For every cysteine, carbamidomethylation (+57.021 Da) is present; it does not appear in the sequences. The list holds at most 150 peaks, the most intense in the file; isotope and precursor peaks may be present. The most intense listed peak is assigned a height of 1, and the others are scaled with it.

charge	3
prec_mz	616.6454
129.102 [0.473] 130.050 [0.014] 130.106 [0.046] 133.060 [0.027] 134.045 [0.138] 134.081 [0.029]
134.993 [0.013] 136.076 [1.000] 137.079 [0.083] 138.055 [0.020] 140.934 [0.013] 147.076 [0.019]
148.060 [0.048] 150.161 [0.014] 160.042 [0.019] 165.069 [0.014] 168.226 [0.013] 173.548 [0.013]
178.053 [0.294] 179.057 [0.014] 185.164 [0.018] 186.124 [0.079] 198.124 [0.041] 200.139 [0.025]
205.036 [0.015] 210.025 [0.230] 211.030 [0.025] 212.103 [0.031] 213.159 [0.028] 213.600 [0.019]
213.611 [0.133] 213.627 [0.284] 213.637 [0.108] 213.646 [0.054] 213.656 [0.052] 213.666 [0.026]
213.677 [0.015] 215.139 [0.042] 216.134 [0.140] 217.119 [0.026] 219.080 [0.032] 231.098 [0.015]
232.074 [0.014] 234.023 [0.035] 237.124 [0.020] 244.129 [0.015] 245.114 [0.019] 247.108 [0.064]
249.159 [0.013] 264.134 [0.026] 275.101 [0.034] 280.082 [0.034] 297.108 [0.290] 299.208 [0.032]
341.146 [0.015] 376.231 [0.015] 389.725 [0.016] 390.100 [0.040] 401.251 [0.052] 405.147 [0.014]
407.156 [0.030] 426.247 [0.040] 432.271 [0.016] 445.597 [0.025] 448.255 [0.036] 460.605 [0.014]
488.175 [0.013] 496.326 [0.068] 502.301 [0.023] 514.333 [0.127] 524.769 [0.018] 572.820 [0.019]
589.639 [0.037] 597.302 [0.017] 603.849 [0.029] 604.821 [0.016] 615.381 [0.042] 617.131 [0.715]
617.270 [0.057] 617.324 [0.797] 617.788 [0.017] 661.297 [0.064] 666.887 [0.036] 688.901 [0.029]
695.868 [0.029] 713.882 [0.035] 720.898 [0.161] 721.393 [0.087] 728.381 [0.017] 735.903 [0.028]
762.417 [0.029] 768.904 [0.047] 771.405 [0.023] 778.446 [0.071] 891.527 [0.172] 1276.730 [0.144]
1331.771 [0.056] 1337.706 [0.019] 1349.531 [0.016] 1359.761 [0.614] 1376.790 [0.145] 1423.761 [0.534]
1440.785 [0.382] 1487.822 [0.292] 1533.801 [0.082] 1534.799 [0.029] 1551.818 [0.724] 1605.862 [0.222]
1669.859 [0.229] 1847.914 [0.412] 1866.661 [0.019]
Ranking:
1. SKGKITYLKGEAM[+15.9949]QYD (secure, 99%)
Formula: C81H130N20O27S; Mass error: +0.5 ppm; Share of listed intensity explained: 45%; Cleavages seen: 9 of 15; Taxon: Staphylococcus aureus; Neutral mass: 1846.914 Da; Termini: one end was not made by the enzyme; Order taken from the database: S1-K2, G3-K4, T6-Y7, K9-A12
Fragment matches: y1 (134.045); y2 (297.108); b2 (216.134); b4 (401.251); b5 (514.333); b7 (778.446); b7(2+) (389.725); b8 (891.527); b12 (1276.730); b13 (1423.761); b14 (1551.818); y3-18 (407.156); b2-18 (198.124); b5-18 (496.326); b5-17(2+) (249.159); b13-64 (1359.761); b14-64 (1487.822); b14-18 (1533.801); p (1847.914); internal-GKI (299.208); immonium Y (136.076); immonium Y isotope (137.079); b14-18 isotope (1534.799)

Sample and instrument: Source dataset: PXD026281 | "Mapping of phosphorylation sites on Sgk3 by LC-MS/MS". Material from Homo sapiens was analysed. Affinity- and ion-exchange-purified Sgk3 was reduced, alkylated with iodoacetamide, digested with GluC in urea/ammonium bicarbonate, and desalted on C18 stagetips. Nano-LC on a C18 column with a 60 min gradient, then data-dependent HCD on a Q Exactive HF or HF-X. Experimental condition: strain: Sf9 insect cells (expression host); material: purified recombinant Sgk3 protein; extract: GluC digest. The protein sample was treated with Glu-C for digestion. Processing: isotope clusters collapsed and converted to charge 1; other peaks left as measured.